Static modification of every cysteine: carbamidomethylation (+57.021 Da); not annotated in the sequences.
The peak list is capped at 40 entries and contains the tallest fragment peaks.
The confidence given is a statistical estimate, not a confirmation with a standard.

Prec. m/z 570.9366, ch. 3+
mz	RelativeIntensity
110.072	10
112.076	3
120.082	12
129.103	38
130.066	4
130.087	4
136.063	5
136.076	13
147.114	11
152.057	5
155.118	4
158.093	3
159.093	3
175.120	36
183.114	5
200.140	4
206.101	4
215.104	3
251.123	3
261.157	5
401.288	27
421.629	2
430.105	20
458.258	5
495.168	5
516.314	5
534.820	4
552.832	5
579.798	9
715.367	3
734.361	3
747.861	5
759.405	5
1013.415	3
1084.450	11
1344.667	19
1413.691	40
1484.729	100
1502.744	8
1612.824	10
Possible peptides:
1) KAS(+79.97)WNERNEDLLR, confident, 99%
Modified residues: phosphorylation on S3; Molecular formula: C69H112N23O26P; Calculated monoisotopic mass: 1709.7886 Da; Error: -0.4 ppm; Share of listed intensity explained: 56%; Cleavages seen: 8 of 12; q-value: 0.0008; Measured neutral mass: 1709.788 Da
Peaks accounted for: y1 at 175.120, y3 at 401.288, y4 at 516.314, y6 at 759.405, y7^2 at 458.258, y9^2 at 579.798, y10 at 1344.667, b2 at 200.140, y1-NH3 at 158.093, y11-H3PO4 at 1413.691, y12-H3PO4 at 1484.729, b2-NH3 at 183.114, immonium W at 159.093

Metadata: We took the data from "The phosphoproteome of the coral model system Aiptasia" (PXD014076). Species of origin: Exaiptasia diaphana. Sample details: material: whole anemones; extract: TiO2 phosphopeptide enrichment after high pH fractionation. Peptides were generated by digestion with trypsin. Where isotope peaks gave a fragment's charge, it was converted to its singly charged m/z.